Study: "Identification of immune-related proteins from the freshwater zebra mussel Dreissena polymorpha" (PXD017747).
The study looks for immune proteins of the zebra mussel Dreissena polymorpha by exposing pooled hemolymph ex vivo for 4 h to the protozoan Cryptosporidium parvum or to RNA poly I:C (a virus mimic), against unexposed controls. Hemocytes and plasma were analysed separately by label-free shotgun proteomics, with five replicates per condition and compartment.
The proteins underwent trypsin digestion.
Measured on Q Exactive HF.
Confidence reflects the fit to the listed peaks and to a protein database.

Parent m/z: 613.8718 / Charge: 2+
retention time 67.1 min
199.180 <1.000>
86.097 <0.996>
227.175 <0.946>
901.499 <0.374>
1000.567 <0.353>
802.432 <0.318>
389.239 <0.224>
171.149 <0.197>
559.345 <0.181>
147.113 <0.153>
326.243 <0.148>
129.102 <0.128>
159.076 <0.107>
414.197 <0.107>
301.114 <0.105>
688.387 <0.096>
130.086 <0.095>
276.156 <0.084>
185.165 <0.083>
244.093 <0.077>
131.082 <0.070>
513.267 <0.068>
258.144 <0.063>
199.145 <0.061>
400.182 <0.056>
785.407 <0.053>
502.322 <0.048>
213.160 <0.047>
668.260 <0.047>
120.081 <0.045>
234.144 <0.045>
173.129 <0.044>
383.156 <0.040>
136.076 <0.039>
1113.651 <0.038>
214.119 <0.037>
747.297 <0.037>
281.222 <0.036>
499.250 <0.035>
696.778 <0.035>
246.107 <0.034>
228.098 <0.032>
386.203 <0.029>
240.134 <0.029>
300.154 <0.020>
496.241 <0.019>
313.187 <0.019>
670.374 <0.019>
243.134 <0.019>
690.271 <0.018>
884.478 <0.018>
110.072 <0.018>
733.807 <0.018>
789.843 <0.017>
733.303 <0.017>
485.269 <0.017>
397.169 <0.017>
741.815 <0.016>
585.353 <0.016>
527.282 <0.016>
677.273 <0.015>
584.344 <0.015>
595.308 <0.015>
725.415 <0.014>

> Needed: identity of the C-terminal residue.
K (lysine).

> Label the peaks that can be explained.
- y1, 147.113
- y2, 276.156
- y3, 389.239
- y4, 502.322
- y5, 559.345
- y6, 688.387
- y7, 802.432
- y8, 901.499
- y9, 1000.567
- y10, 1113.651
- b2, 227.175
- b3, 326.243
- b7, 725.415
- y1-H2O, 129.102
- y1-NH3, 130.086
- y2-H2O, 258.144
- y6-H2O, 670.374
- y7-NH3, 785.407
- y8-NH3, 884.478
- a2, 199.180
- int. VV-CO, 171.149
- int. LV-CO, 185.165
- int. VV, 199.145
- int. LV, 213.160
- int. VN, 214.119
- int. LE, 243.134
- int. NE, 244.093
- int. EGI, 300.154
- int. NEG, 301.114
- int. VVN, 313.187
- int. VNEG, 400.182
- int. NEGI, 414.197
- L/I immonium, 86.097

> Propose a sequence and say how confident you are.
LLVVNEGILEK
Assignment confidence: almost certain, 99%

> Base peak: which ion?
m/z 199.180 is a2: the first 2 residues (LL), charge 1+, minus CO.

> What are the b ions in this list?
b2, b3 and b7.

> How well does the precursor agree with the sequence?
The mass error is +0.7 ppm, as the calculated m/z is 613.8714.